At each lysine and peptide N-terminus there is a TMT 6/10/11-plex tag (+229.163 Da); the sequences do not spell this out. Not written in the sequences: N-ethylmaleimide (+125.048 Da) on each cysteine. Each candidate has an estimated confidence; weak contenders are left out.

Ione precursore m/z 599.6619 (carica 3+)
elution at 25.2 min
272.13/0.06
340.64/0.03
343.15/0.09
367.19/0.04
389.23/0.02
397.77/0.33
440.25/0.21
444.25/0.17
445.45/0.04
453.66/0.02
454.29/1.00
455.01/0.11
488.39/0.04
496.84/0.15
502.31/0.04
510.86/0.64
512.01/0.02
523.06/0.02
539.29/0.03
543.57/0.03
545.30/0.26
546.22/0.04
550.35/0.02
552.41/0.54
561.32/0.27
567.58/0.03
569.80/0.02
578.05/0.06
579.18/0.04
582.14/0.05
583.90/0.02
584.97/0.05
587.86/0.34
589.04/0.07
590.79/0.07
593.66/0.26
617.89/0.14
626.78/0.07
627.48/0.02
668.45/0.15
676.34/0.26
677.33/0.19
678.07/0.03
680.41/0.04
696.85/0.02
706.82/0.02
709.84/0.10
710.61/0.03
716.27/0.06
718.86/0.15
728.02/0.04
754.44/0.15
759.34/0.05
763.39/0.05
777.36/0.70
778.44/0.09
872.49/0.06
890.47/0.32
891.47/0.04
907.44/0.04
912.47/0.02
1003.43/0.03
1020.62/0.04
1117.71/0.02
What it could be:
1) HQGQNLLTMTTAPR, 0.99
Modifications: only the fixed ones; Chemical formula: C73[13C]4H130N23[15N]O23S; Precursor mass error: +4.0 ppm; Share of listed intensity explained: 75%; Source protein: Amine oxidase [copper-containing] 3 (Aoc3, O70423); Residues: 203-216; Neutral mass: 1795.964 Da
Fragment ions: 272.13 y2+, 343.15 y3+, 444.25 y4+, 545.30 y5+, 676.34 y6+, 777.36 y7+, 389.23 y7++, 890.47 y8+, 1117.71 y10+, 367.19 b1+, 680.41 b4+, 340.64 b4++, 397.77 b5++, 907.44 b6+, 454.29 b6++, 1020.62 b7+, 510.86 b7++, 561.32 b8++, 626.78 b9++, 728.02 b11++, 763.39 b12++, 759.34 y7-H2O+, 872.49 y8-H2O+, 617.89 b9-H2O++, 668.45 b10-H2O++, 718.86 b11-H2O++, 754.44 b12-H2O++, 552.41 b3+ or b8-H2O++, 593.66 parent-H2O+++, 546.22 y5+ iso1, 778.44 y7+ iso1, 891.47 y8+ iso1

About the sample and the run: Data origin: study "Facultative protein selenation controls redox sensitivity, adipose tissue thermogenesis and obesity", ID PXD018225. The sample was obtained from Mus musculus. The sample was digested using trypsin. Acquisition details: instrument LTQ Orbitrap Velos, fragmentation CID. Expect fragment mass errors of up to 0.5 m/z.